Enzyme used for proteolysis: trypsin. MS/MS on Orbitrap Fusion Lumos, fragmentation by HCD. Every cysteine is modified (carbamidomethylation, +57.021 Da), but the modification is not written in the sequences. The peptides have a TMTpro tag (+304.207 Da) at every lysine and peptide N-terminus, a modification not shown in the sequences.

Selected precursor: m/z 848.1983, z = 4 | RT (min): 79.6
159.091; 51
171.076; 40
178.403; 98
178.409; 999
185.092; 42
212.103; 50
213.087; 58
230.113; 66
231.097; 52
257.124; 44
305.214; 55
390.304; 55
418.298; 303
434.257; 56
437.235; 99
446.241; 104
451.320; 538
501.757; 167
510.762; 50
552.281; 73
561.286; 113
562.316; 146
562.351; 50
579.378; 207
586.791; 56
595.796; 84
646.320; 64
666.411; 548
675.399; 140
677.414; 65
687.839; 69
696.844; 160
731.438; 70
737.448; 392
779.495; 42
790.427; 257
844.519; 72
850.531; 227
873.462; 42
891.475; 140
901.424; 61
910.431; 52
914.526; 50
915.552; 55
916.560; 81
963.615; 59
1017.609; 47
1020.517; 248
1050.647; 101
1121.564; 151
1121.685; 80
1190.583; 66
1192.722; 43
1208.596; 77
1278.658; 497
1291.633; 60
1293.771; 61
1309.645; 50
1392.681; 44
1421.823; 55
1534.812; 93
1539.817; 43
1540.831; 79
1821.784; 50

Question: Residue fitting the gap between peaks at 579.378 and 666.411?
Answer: The gap is 87.033, which matches serine (S), residue mass 87.032.

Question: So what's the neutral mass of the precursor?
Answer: With 1.00728 as the proton mass, (m/z − 1.00728) × 4 = 3388.764 Da.

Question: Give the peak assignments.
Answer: y1 451.320, y2 579.378, y3 666.411, y4 737.448, y5 850.531, y6 963.615, y7 1050.647, y8 1121.685, y9 1192.722, y10 1293.771, y11 1421.823, b1 434.257, b2 562.316, b3 675.399, b4 790.427, b5 891.475, b6 1020.517, b7 1121.564, b8 1208.596, b9 1309.645, y2-17 562.351, b5-18 873.462, b8-18 1190.583, b9-18 1291.633, b10-18 1392.681, int(TQ-18) 212.103, int(TE-18) 213.087, int(TQ) 230.113, int(TE) 231.097, intact tag 305.214

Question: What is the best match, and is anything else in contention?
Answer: EQLDTETSTTQSETIQTAASLLASQK (prob. 0.99)